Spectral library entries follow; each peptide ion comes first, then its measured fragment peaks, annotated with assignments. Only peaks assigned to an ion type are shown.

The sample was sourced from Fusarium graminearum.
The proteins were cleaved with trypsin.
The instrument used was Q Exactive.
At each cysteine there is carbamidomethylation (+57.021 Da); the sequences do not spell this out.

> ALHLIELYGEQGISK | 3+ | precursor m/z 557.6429
129.103	11	y1-18
136.076	100	immonium Y
147.113	9	y1
234.146	18	y2
322.188	38	b3
364.235	7	LHL internal
372.153	15	GEQG internal
404.252	19	y4
407.275	7	a4
435.273	35	b4
493.276	7	HLIE internal
515.285	13	y5-17
532.310	14	y5
548.358	20	b5
649.406	7	a6
661.353	9	y6
677.399	64	b6
718.375	79	y7
790.483	27	b7
881.436	19	y8
Posterior probability: 0.99